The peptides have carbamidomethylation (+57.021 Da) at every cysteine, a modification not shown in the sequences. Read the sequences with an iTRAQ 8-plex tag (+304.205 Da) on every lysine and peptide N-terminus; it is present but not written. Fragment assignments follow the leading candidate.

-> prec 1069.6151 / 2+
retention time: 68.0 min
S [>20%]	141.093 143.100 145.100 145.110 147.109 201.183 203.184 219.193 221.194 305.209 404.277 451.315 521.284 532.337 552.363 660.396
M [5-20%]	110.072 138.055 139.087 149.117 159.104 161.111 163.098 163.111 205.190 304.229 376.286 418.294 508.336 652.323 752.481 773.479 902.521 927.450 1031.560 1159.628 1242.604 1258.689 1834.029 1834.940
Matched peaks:
y1	451.315
y2	552.363
y4	752.481
b1	404.277
b2	532.337
b3	660.396
b4	773.479
b5	902.521
b6	1031.560
b7	1159.628
b8	1258.689
a1	376.286
tag ion	305.209
Putative peptide: VQQLEEQVQSLTK
Probability correct: 99%
Other candidates: none
Elemental formula: C79[13C]14H160N24[15N]2O30
Calculated mass: 2137.2204 Da
Explained intensity: 36%
Backbone bonds with an ion: 11 of 12
Taxon: Homo sapiens
Precursor neutral mass: 2137.216 Da
Residues whose order the peaks leave open: S10-L11

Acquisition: Sample from Homo sapiens. Conditions of this sample: material: uterosacral ligament connective tissue. The peptides result from digestion with trypsin. Analysis was carried out on Q Exactive.